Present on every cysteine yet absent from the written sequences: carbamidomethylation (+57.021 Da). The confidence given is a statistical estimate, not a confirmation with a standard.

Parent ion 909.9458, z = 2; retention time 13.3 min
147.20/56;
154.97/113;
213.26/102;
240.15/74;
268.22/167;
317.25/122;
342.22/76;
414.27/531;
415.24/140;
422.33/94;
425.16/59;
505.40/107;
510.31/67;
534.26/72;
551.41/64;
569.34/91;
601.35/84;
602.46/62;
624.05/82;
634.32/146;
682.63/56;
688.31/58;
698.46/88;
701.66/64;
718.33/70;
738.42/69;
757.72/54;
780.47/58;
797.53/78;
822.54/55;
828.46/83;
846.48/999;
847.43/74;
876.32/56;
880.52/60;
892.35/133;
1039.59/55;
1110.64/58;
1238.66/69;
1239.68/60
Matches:
  SAPSTHSHAYTQHPGIK, secure
PTMs: none; Error: -2.1 ppm; Matched intensity: 29%; Protein: Zinc finger protein 532 (ZNF532, Q9HCE3); Protein positions: 881-897; Precursor neutral mass: 1817.877 Da; Order not shown by the fragments: S1-T5, S7-A9, T11-Q12, G15-I16
Assigned peaks:
| m/z | ion |
|---|---|
| 147.20 | y1 |
| 317.25 | y3 |
| 414.27 | y4 |
| 415.24 | y4 isotope |
| 534.26 | y5-NH3 |
| 551.41 | y5 |
| 688.31 | y12++ |
| 780.47 | y7 |
| 876.32 | b9 |
| 1039.59 | b10 |
| 1238.66 | y11 |
| 1239.68 | y11 isotope |

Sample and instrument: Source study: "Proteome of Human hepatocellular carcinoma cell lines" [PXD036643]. Sampled organism(s): Homo sapiens. The sample: run type: fraction series; strain: HCCLM3; material: cultured cells; health: hepatocellular carcinoma; medium: DMEM with 10% fetal bovine serum; extract: whole-cell lysate tryptic peptides, high-pH reversed-phase fractionated; fraction: 3. The digest was prepared with trypsin. Fragmentation was carried out by HCD, with Q Exactive HF as the instrument. The fragment scans are low resolution (about ±0.5 m/z).